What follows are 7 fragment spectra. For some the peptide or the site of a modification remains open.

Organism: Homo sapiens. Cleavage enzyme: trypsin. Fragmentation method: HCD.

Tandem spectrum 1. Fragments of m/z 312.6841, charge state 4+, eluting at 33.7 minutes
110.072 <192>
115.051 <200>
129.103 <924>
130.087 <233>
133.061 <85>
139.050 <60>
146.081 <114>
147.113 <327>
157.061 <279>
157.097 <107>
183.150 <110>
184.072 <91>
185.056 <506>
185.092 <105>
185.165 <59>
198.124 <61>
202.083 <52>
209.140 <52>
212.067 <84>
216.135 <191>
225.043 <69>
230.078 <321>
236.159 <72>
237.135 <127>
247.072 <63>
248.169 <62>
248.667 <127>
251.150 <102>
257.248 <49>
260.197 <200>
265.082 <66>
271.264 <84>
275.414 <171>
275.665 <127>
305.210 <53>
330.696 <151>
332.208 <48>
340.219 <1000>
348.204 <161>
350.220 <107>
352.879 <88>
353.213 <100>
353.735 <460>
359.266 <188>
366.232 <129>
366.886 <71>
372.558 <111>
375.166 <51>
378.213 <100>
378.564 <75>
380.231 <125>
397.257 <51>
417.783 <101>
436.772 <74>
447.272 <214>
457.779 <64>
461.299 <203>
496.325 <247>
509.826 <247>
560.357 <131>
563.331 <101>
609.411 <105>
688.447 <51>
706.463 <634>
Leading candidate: NN[Deamidated]PSKPLHVIK
P(correct): 55%
Competing matches: N[Deamidated]NPSKPLHVIK, 45%
The fragments leave the site open.
Explained peaks (top candidate):
110.072	H immonium
129.103	y1-H2O
130.087	y1-NH3
147.113	y1
157.097	internal PS-CO
185.092	internal PS
198.124	internal SK-H2O
202.083	a2
209.140	internal HV-CO
212.067	b2-H2O
216.135	internal SK
230.078	b2
236.159	y6^3
237.135	internal HV
248.667	y4^2
251.150	internal LH
260.197	y2
305.210	y5^2
340.219	y9^3
348.204	internal PLH
350.220	internal LHV
353.735	y6^2
359.266	y3
378.564	y10^3
417.783	y7^2
447.272	internal PLHV
461.299	y8^2
496.325	y4
509.826	y9^2
560.357	internal PLHVI
609.411	y5
706.463	y6

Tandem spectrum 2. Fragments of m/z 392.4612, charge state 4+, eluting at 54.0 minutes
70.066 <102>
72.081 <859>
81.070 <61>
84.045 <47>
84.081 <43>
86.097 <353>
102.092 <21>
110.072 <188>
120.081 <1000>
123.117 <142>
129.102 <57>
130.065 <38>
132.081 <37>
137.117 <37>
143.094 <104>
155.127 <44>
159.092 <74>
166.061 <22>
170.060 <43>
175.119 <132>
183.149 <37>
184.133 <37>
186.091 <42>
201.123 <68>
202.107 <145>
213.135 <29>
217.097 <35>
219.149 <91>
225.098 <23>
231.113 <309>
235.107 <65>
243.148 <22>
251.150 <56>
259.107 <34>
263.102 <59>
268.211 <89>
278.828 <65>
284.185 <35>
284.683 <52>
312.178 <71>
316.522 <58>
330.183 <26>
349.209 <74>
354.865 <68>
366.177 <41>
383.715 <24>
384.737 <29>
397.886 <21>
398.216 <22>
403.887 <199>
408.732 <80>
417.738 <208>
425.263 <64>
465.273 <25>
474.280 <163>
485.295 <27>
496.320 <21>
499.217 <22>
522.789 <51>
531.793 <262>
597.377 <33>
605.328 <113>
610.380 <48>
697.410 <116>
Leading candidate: [Gln->pyro-Glu]-QFVFDLHSGKLHR
P(correct): 99%
Mods: cyclisation to pyroglutamate on the N-terminus
Mass error: +3.4 ppm
Matched intensity: 75%
Explained peaks:
72.081	V immonium
84.045	a1
84.081	K-NH3 immonium
86.097	L/I immonium
110.072	H immonium
120.081	F immonium
175.119	y1
213.135	y3^2
225.098	internal HS
231.113	a2
235.107	internal FD-CO
251.150	internal LH
259.107	b2
263.102	internal FD
278.828	y7^3
312.178	y2
316.522	y8^3
330.183	a3
349.209	y6^2
354.865	y9^3
366.177	internal DLH
403.887	y10^3
408.732	y7-H2O^2
417.738	y7^2
425.263	y3
465.273	y8-H2O^2
474.280	y8^2
522.789	y9-H2O^2
531.793	y9^2
605.328	y10^2
610.380	y5
697.410	y6

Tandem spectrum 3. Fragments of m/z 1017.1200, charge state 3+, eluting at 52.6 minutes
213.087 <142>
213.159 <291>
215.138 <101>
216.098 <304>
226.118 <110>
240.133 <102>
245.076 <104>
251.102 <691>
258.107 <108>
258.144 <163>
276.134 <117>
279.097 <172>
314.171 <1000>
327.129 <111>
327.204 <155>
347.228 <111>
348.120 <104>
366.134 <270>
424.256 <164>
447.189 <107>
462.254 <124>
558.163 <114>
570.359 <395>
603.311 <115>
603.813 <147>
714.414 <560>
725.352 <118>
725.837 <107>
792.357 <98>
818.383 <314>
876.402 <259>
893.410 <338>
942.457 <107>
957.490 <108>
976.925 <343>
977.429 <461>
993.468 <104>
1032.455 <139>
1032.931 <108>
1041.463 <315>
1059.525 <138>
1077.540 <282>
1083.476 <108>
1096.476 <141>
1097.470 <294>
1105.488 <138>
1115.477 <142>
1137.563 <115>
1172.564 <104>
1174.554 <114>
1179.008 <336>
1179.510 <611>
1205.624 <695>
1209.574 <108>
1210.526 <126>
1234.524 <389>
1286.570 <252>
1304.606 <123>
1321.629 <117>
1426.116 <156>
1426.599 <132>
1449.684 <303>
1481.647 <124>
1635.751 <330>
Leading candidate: VVDYSQFQESDDADEDYGRDSGPPTKK at M+1
P(correct): 90%
Mods: none
Matched intensity: 60%
Explained peaks:
216.098	internal SQ
245.076	internal DE
251.102	internal YS
258.107	internal QE
276.134	internal QF
279.097	internal DY
314.171	b3
327.204	internal PTK
424.256	internal PPTK
570.359	y5
603.311	y11^2
603.813	y11^2 iso1
714.414	y7
725.352	y13^2
818.383	y15^2
976.925	y18^2
977.429	y18^2 iso1
1032.455	y19-H2O^2
1032.931	y19-NH3^2
1105.488	y20^2
1179.008	y21^2
1179.510	y21^2 iso1
1205.624	y11
1234.524	y22-NH3^2
1286.570	y23^2
1449.684	y13
1635.751	y15

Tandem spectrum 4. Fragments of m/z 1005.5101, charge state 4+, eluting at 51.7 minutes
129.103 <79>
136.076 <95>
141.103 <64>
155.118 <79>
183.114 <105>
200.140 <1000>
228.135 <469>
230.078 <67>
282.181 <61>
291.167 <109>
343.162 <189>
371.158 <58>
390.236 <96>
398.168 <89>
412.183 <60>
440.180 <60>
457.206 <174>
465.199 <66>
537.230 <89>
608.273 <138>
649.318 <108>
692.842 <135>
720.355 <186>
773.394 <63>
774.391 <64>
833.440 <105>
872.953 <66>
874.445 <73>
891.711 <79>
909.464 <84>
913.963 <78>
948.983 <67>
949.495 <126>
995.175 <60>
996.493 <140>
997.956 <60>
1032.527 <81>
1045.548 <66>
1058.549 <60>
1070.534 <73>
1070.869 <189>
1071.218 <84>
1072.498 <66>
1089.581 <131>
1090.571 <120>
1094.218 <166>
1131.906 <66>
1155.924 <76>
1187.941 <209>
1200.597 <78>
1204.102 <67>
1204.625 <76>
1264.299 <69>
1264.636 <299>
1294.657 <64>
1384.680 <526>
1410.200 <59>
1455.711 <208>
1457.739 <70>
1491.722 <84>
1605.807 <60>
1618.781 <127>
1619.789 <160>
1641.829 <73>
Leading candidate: NIDNPALADIYTEHAHQVVVAKYAPSGFYIASGDVSGK at M+1
P(correct): 85%
Competing matches: other, 15%
Mods: none
Matched intensity: 70%
Explained peaks:
129.103	y1-H2O
136.076	Y immonium
200.140	a2
228.135	b2
230.078	internal DN
282.181	internal PAL
291.167	y3
343.162	b3
390.236	y4
398.168	internal DNPA
440.180	b4-NH3
457.206	b4
537.230	b5-NH3
608.273	b6-NH3
649.318	y7
692.842	y14^2
720.355	y8
833.440	y9
909.464	y18^2
996.493	y10
1070.534	y30^3
1070.869	y30^3 iso1
1094.218	y31^3
1131.906	y32^3
1187.941	y34^3
1200.597	b11
1264.299	y36^3
1264.636	y36^3 iso1
1384.680	y14
1455.711	y15
1618.781	y16
1619.789	y16 iso1

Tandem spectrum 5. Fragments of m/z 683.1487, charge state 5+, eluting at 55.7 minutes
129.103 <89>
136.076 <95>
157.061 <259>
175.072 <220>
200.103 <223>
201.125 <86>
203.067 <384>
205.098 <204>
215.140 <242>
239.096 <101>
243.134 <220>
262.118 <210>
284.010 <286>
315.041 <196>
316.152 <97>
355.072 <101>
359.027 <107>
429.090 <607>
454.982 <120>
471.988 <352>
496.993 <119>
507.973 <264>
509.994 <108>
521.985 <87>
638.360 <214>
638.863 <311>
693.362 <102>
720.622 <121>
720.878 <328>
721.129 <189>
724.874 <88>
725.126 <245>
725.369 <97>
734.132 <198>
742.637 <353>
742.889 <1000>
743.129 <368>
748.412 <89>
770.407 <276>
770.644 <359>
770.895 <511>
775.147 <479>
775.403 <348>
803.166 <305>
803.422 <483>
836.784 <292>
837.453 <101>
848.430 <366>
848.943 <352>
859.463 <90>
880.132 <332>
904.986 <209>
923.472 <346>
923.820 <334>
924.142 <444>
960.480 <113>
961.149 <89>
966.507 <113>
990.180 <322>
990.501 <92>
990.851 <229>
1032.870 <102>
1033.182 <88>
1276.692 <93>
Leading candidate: SDLEAQMESLKEELLSLKQNHEQEVNTLR
P(correct): 90%
Mods: none
Mass error: +2.4 ppm
Matched intensity: 14%
Explained peaks:
175.072	a2
203.067	b2
316.152	b3
836.784	y21^3
848.430	y14^2
859.463	y7
904.986	y15^2
923.472	y23^3
1032.870	y26^3

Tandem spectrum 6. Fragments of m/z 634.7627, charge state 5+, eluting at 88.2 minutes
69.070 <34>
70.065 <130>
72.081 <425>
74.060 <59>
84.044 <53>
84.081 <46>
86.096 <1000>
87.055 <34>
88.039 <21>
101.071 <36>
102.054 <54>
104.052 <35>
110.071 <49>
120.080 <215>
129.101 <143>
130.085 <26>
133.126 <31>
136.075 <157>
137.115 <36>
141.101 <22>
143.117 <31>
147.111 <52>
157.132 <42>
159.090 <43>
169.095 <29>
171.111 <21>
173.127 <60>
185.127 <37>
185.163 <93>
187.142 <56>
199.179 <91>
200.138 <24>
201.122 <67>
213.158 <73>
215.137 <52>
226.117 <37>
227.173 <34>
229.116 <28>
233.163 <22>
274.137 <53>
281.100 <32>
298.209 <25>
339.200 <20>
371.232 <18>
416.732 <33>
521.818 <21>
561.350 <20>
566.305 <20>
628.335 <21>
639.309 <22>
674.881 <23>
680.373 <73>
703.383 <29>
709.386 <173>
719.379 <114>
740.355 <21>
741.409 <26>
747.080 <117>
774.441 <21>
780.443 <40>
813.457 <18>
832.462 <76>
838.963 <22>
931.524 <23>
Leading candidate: RTLFSNIVLSGGSTLFKGFGDRLLSEVKK
P(correct): 90%
Mods: none
Mass error: +3.5 ppm
Matched intensity: 73%
Explained peaks:
72.081	V immonium
74.060	y1^2
84.044	E-H2O immonium
84.081	K-NH3 immonium
86.096	L/I immonium
87.055	N immonium
88.039	D immonium
102.054	E immonium
120.080	F immonium
129.101	y1-H2O
130.085	y1-NH3
147.111	y1
173.127	internal LS-CO
185.163	internal IV-CO
187.142	internal TL-CO
199.179	internal LL-CO
201.122	internal LS
213.158	internal IV
215.137	internal TL
227.173	internal LL
229.116	internal EV
371.232	b3
416.732	b7^2
674.881	y12^2
680.373	y19^3
709.386	y20^3
719.379	b6
747.080	y21^3
832.462	b7
931.524	b8

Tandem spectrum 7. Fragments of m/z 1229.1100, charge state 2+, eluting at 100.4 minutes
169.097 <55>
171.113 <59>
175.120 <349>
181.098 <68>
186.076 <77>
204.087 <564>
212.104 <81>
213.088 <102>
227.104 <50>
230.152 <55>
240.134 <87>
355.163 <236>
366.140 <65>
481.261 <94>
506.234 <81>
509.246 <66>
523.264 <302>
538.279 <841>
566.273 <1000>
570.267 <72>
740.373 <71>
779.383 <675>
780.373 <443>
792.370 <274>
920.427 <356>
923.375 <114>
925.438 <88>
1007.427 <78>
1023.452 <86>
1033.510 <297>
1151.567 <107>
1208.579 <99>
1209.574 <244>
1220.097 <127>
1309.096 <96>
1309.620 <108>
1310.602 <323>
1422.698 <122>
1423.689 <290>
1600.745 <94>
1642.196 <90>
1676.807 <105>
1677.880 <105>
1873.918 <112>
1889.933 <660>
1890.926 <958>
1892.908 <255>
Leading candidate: [Acetyl]-QLFHPEQLITGKEDAANNYAR
P(correct): 90%
Mods: acetylation on the N-terminus
Mass error: -1.2 ppm
Matched intensity: 34%
Explained peaks:
175.120	y1
355.163	internal PEQ
506.234	y4-NH3
523.264	y4
779.383	y7
1023.452	y9
1208.579	y11
1309.620	y12
1422.698	y13
1889.933	y17
1890.926	y17 iso1